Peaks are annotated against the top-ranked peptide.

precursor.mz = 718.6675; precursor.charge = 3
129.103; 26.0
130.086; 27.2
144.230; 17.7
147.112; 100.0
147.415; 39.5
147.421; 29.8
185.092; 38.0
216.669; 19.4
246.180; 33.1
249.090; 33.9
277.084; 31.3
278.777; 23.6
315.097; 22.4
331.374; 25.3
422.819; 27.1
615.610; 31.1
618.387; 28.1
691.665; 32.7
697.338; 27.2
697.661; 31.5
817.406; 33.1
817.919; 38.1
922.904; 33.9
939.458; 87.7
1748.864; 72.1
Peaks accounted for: 147.112 (y1 +K), 246.180 (y2 +V), 618.387 (y6), 1748.864 (y16), 939.458 (y17^2 +E), 277.084 (b2 +M(+15.99)E), 129.103 (y1-H2O), 130.086 (y1-NH3), 249.090 (a2), 697.338 (parent-CH4SO^3)
Suggested sequence: M(+15.99)EEDGEDNRHGHITSLAVK
Posterior probability: 90%
Chemical formula: C87H140N28O34S
Calculated monoisotopic mass: 2152.9807 Da
Precursor error: -0.0 ppm
Backbone bonds with an ion: 5 of 18
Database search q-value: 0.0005

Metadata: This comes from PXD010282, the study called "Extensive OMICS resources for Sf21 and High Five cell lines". Species in the dataset: Spodoptera frugiperda and Trichoplusia ni. Conditions of this sample: strain: High Five; material: cells; extract: tryptic peptides, high pH reversed-phase prefractionated; method: MaxQuant Andromeda peak list, HCD FTMS. The proteins had been digested by trypsin. These are deconvoluted peaks, so an ion of higher charge, the precursor included, can appear at its 1+ m/z.